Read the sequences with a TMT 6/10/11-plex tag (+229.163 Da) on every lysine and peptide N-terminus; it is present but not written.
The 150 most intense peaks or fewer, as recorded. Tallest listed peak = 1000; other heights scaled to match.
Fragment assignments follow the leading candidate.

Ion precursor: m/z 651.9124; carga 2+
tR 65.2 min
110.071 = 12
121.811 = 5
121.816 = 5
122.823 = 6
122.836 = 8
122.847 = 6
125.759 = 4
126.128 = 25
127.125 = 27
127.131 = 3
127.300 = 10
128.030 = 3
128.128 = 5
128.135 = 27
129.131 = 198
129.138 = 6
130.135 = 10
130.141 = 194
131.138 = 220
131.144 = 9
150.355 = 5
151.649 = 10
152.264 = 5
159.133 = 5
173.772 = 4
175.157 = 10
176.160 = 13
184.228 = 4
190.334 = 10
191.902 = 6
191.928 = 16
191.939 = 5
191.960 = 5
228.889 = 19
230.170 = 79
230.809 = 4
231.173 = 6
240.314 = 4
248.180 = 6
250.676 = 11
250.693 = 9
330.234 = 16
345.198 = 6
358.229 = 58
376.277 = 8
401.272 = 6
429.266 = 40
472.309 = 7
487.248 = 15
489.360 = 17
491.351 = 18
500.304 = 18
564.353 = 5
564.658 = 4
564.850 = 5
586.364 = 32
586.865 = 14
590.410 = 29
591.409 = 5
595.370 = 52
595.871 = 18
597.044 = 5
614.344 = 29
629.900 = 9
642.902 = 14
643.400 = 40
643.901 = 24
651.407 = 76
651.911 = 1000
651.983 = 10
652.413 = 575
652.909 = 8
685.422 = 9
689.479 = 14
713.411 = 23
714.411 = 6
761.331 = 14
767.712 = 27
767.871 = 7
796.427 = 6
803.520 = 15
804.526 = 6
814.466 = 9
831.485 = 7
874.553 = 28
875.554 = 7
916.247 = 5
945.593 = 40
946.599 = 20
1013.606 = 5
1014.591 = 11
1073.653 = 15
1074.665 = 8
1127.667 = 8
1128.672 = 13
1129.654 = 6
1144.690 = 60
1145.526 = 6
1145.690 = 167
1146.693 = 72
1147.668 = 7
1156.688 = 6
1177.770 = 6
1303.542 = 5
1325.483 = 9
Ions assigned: precursor++ 651.911; precursor++ isotope 652.413; reporter 131.138; reporter 129.131; reporter 130.141; intact tag 230.170; b1 358.229; precursor-NH3++ 643.400; b2 429.266; y7 945.593; y3 590.410; b4 614.344; y6 874.553; reporter 128.135; reporter 127.125; reporter 126.128; precursor-NH3++ isotope 643.901; b5 713.411; y7 isotope 946.599; a1 330.234; precursor-H2O++ 642.902; y4 689.479; reporter 130.135; reporter 131.144; a5 685.422; y1 376.277; precursor++ 2nd isotope 652.909; y6 isotope 875.554; a2 401.272; intact tag isotope 231.173; reporter 129.138; b5 isotope 714.411; reporter 128.128; y3 isotope 591.409; reporter 127.131
Leading candidate: QANAVLTK (prob. 0.70) or QAANVLTK (prob. 0.15) or QANAVTLK (prob. 0.05)
The order of two neighbouring residues is in doubt.
Precursor neutral mass: 1301.810 Da

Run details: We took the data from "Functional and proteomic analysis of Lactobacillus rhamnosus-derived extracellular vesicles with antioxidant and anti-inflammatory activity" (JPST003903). The biological source of the sample is Lacticaseibacillus rhamnosus. Conditions of this sample: strain: BS-Pro-8 (KCTC 15876BP); material: bacterial vesicles (extracellular vesicles and cell-derived vesicles, pooled); method: TMT 6-plex, nano-LC C18, Orbitrap Exploris 480; tmt channels: extracellular vesicles and cell-derived vesicles. The digesting enzyme was trypsin. Fragment ions were generated by HCD.